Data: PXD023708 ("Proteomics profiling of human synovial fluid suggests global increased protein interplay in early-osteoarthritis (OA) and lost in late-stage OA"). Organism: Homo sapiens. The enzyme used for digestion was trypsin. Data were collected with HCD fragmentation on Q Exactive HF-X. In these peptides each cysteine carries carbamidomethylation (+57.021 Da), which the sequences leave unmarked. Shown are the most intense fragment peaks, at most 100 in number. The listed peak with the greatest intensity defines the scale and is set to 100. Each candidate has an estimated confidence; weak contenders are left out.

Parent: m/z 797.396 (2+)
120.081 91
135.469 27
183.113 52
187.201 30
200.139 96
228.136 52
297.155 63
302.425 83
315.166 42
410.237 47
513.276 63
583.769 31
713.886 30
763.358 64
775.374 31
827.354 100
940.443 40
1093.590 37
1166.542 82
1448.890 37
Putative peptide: QVSLPELPGEYSM[+15.9949]K
Match probability: 0.55
Alternatives: QVSLPELP[+15.9949]GEYSMK 0.30
Localization is not certain.
From protein: Alpha-2-macroglobulin (A2M, P01023)
Location: 1302-1315
Ion assignments (best match): 200.139: a2; 228.136: b2; 297.155: b3-18; 315.166: b3; 410.237: b4-18; 583.769: y10(2+); 763.358: y7-64; 827.354: y7; 940.443: y8; 1166.542: y10